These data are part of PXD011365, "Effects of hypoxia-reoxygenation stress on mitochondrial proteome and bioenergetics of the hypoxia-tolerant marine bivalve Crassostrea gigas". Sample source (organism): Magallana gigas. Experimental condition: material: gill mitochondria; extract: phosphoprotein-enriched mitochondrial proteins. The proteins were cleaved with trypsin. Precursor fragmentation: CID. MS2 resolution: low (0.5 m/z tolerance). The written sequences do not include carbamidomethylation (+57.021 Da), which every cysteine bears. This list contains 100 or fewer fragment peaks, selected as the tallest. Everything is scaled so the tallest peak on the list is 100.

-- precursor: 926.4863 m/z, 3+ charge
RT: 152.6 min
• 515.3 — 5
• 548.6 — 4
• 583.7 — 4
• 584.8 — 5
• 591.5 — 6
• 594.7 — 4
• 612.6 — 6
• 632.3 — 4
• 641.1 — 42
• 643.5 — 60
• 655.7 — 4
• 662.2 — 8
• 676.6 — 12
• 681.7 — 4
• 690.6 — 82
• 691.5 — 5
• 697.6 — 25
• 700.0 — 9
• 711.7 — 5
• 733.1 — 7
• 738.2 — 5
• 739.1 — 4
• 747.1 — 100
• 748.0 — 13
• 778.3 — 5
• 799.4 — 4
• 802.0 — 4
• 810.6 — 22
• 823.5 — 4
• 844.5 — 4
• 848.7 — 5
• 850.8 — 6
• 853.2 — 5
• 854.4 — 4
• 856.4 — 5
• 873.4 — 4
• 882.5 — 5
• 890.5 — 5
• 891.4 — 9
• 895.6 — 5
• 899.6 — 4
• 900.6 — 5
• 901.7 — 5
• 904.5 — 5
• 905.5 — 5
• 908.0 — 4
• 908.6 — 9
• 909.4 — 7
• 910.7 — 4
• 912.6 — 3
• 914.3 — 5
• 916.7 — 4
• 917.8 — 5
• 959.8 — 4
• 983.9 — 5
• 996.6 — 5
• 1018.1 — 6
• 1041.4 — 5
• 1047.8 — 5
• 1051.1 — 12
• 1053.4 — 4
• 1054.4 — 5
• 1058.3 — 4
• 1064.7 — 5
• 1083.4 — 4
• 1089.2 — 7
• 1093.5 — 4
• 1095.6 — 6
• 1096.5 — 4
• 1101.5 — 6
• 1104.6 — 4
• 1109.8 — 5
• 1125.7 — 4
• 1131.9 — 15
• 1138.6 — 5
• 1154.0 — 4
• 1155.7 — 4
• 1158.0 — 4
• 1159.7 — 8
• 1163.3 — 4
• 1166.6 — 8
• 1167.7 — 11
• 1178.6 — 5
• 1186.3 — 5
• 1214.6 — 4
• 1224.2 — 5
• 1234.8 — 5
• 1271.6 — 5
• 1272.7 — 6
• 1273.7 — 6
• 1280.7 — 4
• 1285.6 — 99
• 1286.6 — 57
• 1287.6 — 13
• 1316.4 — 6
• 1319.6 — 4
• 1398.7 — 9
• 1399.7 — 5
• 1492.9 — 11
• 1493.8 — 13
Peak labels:
mz,ion
1285.6,y10
643.5,y10++
1398.7,y11 +I
700.0,y11++
891.4,y16++
996.6,b9
1095.6,b10 +V
1166.6,b11 +A
1280.7,b13 +GG
641.1,b13++
690.6,b14++ +V
1492.9,b15 +I
747.1,b15++
1096.5,b10 iso1
1286.6,y10 iso1
1399.7,y11 iso1
Call: NMGRPDILVVAGGVIPPQDYDFLYK
Certainty: almost certain, 99%
Mods: none
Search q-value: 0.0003
Precursor neutral mass: 2776.437 Da
Order not shown by the fragments: N1-V9, P16-K25